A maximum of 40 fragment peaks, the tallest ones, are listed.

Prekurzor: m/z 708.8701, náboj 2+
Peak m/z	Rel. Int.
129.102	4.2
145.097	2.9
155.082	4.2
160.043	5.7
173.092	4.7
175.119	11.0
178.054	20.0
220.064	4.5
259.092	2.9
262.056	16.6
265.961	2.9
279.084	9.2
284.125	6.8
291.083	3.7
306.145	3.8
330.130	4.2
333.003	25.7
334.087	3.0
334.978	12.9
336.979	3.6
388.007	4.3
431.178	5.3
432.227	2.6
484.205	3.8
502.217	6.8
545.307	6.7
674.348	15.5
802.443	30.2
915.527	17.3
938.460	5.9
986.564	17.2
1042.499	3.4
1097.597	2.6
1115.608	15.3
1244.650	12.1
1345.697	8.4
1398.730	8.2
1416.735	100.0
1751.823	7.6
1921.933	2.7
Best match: ATEEAIKELQER
Match confidence: firm, 99%
Theoretical neutral mass: 1415.7256 Da; Backbone bonds with an ion: 9 of 11; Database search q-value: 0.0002
Assignments:
m/z 1416.735: parent
m/z 802.443: y_6
m/z 915.527: y_7
m/z 986.564: y_8
m/z 674.348: y_5
m/z 1115.608: y_9
m/z 1244.650: y_10
m/z 175.119: y_1
m/z 1345.697: y_11
m/z 284.125: b_3-H2O
m/z 502.217: b_5
m/z 545.307: y_4
m/z 431.178: b_4
m/z 173.092: b_2
m/z 330.130: internal EEA
m/z 155.082: b_2-H2O
m/z 484.205: b_5-H2O
m/z 145.097: a_2
m/z 259.092: internal EE
m/z 1097.597: y_9-H2O

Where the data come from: For digestion, trypsin was used. Fragment peaks have been charge-reduced to 1+ wherever their charge could be determined.